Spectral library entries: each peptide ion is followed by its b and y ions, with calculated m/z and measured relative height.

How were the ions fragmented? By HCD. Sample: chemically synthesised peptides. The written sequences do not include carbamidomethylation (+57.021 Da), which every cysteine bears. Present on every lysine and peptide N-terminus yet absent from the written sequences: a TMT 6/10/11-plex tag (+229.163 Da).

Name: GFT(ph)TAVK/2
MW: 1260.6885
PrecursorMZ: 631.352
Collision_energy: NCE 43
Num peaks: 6
287.1917 63 b1
376.2757 100 y1
434.2601 33 b2
475.3441 37 y2
546.3813 25 y3
647.4290 25 y4

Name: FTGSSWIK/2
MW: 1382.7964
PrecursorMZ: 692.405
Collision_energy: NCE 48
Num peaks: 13
376.2757 100 y1
377.2386 82 b1
478.2863 29 b2
489.3598 37 y2
535.3077 27 b3
622.3398 44 b4
675.4391 10 y3
709.3718 44 b5
762.4711 5 y4
895.4511 9 b6
906.5247 4 y6
1007.5723 4 y7
1008.5352 4 b7

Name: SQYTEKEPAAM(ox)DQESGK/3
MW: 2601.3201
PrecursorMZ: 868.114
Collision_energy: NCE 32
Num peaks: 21
317.2022 15 b1
376.2757 8 y1
433.2972 15 y2
445.2608 15 b2
520.3292 38 y3
598.3398 23 b6++
608.3242 15 b3
639.8135 15 y10++
649.3718 31 y4
662.8611 100 b7++
711.3875 15 b8++
746.9060 46 b9++
777.4304 46 y5
782.4246 38 b10++
838.4144 15 b5
855.9423 8 b11++
882.9637 8 y12++
892.4573 15 y6
913.4557 31 b12++
1278.6198 15 y10
1324.7148 8 b7